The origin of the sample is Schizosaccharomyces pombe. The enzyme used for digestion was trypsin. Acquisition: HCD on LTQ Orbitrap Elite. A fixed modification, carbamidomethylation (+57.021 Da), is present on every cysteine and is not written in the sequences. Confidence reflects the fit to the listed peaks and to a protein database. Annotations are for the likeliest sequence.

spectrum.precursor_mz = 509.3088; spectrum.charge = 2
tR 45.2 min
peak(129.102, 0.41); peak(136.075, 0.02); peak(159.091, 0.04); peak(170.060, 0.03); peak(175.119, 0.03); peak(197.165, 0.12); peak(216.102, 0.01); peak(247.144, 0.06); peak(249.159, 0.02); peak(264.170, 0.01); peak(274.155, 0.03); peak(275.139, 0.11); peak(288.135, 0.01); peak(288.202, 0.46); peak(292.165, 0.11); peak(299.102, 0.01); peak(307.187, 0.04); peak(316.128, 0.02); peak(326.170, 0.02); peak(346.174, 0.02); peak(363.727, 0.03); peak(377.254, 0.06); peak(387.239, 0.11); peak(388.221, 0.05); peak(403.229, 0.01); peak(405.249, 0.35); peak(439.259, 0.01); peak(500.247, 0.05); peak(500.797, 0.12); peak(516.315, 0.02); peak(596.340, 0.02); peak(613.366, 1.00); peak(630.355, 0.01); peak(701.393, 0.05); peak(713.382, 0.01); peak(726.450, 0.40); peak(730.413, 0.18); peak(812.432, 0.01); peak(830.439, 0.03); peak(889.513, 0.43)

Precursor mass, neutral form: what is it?
1016.603 Da, i.e. (m/z − 1.00728) × 2.

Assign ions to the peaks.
{"y1": 175.119, "y2": 288.202, "y3": 403.229, "y4": 516.315, "y5": 613.366, "y5²⁺": 307.187, "y6": 726.450, "y6²⁺": 363.727, "y7": 889.513, "b2": 292.165, "b3": 405.249, "b6": 730.413, "y5-NH3": 596.340, "b2-H2O": 274.155, "b2-NH3": 275.139, "b3-H2O": 387.239, "b3-NH3": 388.221, "b6-NH3": 713.382, "a2": 264.170, "a3": 377.254, "precursor-NH3²⁺": 500.797, "internal-PLD": 326.170, "immonium Y": 136.075}

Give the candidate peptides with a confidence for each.
KYIPLDLR [99%]

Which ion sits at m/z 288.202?
The m/z 288.202 peak is y2, meaning the last 2 residues (LR), charge 1+.